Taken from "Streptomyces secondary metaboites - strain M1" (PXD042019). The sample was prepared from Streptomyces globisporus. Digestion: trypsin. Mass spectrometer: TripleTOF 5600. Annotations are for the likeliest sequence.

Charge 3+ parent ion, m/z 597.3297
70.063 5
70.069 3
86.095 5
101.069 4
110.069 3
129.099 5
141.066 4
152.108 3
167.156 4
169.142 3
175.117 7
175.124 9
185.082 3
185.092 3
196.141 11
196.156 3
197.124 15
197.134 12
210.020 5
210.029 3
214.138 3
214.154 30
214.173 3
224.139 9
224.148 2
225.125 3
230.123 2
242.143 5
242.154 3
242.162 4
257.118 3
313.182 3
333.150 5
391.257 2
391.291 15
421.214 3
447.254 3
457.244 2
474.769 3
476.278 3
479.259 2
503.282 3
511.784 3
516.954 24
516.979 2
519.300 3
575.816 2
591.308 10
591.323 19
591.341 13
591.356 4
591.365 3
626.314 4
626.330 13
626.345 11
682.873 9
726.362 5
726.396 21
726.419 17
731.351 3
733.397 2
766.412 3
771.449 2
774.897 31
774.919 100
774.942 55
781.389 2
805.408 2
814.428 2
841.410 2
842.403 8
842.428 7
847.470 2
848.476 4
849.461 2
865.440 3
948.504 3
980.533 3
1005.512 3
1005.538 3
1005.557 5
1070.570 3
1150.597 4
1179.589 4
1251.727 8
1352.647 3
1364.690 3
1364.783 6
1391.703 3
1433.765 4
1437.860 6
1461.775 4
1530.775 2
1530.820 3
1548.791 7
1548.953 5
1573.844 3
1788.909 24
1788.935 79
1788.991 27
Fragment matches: y1 at 175.117 | y8^2 at 511.784 | y9 at 1150.597 | y9^2 at 575.816 | y10^2 at 626.330 | y11^2 at 682.873 | y12^2 at 726.396 | y13^2 at 774.919 | b2 at 242.154 | y7-17 at 948.504 | y8-17 at 1005.538 | y12-18 at 1433.765 | y13-18 at 1530.820 | y13-17^2 at 766.412 | b2-18 at 224.139 | b2-17 at 225.125 | a1 at 101.069 | a2 at 214.154 | prec-18^3 at 591.323 | immonium P at 70.063 | immonium L/I at 86.095
Candidate: QLPSITQGPFRYQVR 99%
Matched intensity: 31% | Bonds covered: 7 of 14 | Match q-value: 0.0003 | Source protein: Truncated methionine synthase-like protein (Q8GMI7) | Position in protein: 94-108 | Organism: Streptomyces globisporus | Residues the ladder does not order: Q1-L2, G8-V14